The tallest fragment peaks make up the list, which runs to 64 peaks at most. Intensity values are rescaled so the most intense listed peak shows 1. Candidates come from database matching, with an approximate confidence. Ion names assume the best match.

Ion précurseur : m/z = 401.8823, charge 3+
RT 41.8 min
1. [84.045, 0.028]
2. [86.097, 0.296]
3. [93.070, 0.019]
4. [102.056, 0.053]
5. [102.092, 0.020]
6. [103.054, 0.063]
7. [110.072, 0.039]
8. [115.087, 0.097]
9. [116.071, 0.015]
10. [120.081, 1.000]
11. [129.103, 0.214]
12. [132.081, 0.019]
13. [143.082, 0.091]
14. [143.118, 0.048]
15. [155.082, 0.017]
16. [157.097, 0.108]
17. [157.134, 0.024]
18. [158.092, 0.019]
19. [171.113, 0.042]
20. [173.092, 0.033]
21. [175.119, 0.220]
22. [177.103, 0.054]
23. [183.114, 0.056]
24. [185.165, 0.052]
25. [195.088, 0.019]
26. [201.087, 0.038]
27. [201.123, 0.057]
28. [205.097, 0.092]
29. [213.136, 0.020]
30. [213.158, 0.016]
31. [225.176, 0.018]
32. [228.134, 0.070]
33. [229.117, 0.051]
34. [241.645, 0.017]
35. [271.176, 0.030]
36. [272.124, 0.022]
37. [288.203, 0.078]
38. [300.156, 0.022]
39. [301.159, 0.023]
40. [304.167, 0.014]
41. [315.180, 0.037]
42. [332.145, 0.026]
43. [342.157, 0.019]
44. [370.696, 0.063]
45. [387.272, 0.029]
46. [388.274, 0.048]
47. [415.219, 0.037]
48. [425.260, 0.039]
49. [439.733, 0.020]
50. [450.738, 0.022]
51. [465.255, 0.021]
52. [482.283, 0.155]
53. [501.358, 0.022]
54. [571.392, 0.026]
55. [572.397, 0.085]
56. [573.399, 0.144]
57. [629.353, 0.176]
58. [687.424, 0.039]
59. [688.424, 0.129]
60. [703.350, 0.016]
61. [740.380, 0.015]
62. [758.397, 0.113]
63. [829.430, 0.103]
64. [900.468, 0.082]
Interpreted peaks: immonium E-H2O = 84.05, immonium L/I = 86.10, immonium E = 102.06, immonium H = 110.07, int(AA-CO) = 115.09, immonium F = 120.08, int(GV-CO) = 129.10, int(AA) = 143.08, int(VA-CO) = 143.12, int(GV) = 157.10, y1-NH3 = 158.09, int(VA) = 171.11, int(AE-CO) = 173.09, y1 = 175.12, a2 = 177.10, int(GH) = 195.09, int(AE) = 201.09, b2 = 205.10, y3^2 = 213.14, int(GVA) = 228.13, y4^2 = 241.65, y2-NH3 = 271.18, int(AAE) = 272.12, y2 = 288.20, b3 = 304.17, y5^2 = 315.18, int(FGH) = 342.16, y6-H2O^2 = 370.70, y7^2 = 415.22, y3 = 425.26, y8^2 = 450.74, y4-NH3 = 465.26, y4 = 482.28, y5 = 629.35, y6-H2O = 740.38, y6 = 758.40, y7 = 829.43, y8 = 900.47
Peptide candidates:
1) FGVAAEFGHIR (0.99)
Intensity explained: 77%
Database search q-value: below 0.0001
Taxon: Streptomyces peucetius
Precursor neutral mass: 1202.625 Da

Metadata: Sample origin: Streptomyces peucetius subsp. caesius. Enzyme: trypsin. Note that the data were acquired on Q Exactive HF with HCD fragmentation.